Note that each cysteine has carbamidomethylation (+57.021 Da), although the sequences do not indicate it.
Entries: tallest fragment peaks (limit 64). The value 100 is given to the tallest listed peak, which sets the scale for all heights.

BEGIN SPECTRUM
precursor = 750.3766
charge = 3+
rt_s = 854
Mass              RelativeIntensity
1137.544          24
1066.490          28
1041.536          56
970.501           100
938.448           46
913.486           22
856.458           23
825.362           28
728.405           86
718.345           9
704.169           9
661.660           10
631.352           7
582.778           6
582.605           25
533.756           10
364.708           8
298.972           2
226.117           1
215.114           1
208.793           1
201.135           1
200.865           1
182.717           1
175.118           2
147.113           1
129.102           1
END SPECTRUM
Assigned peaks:
  175.118 y1 +R
  631.352 y7
  728.405 y8 +P
  364.708 y8^2
  856.458 y10 +GA
  913.486 y11 +G
  970.501 y12 +G
  1041.536 y13 +A
  825.362 b9
  938.448 b10 +L
  1066.490 b11 +Q
  533.756 b11^2
  1137.544 b12 +A
  226.117 internal-GAP
Top candidate: AVCSAHGAALQAAAGGGAPGTGVAAR
Confidence in the match: probable
Formula: C92H153N33O31S | Intensity explained: 86% | Cleavages seen: 11 of 25 | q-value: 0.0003 | Order taken from the database: A1-A9, G17-A18, G20-A25

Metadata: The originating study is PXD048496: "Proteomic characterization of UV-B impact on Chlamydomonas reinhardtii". The sample analysed here came from Chlamydomonas reinhardtii. Digested with trypsin. The instrument used was Q Exactive HF.